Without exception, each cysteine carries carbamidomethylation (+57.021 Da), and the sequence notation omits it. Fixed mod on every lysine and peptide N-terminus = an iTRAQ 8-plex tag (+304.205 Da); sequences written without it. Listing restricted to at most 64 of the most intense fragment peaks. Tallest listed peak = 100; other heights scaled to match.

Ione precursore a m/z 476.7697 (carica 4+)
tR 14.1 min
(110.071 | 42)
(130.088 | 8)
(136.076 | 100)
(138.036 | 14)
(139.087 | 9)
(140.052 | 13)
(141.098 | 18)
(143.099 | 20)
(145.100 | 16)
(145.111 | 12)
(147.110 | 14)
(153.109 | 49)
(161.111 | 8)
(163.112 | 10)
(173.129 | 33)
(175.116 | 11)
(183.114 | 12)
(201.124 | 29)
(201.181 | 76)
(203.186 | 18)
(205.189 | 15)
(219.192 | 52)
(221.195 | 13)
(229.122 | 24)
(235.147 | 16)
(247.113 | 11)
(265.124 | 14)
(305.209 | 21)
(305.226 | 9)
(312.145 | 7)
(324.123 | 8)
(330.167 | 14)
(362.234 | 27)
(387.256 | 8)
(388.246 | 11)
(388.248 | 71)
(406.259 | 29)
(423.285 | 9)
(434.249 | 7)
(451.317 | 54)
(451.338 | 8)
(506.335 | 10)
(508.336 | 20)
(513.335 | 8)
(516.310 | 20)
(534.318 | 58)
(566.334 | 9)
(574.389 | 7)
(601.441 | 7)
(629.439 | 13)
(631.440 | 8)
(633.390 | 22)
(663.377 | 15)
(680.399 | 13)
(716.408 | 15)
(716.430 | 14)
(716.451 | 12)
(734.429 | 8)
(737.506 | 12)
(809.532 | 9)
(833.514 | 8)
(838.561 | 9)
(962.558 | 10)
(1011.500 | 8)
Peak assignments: 451.32 = y1 +K | 566.33 = y2 +D | 680.40 = y3 +N | 406.26 = b1 +T | 534.32 = b2 +Q | 633.39 = b3 +V | 734.43 = b4 +T | 833.51 = b5 +V | 962.56 = b6 +E | 516.31 = b2-H2O | 716.43 = b4-H2O | 330.17 = int. TVE | 136.08 = immonium Y
Match: TQVTVEYVNDK
Reliability: 0.99
Chemical formula: C70[13C]14H138N20[15N]2O27; Calculated monoisotopic mass: 1903.0512 Da; Error: -0.8 ppm; Intensity explained: 29%; Bonds covered: 9 of 10; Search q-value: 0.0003; From protein: S-adenosylmethionine synthase (Ahy_A01g000520, A0A445EKE3); Protein positions: 172-182; Residues whose order the peaks leave open: Y7-V8

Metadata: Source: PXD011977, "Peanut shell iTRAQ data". Species of origin: Arachis hypogaea. Sample details: run type: fraction series; material: shell; extract: high-pH reversed-phase peptide fraction; itraq channels: mixed treatment conditions. enzyme=trypsin. Source instrument: TripleTOF 5600.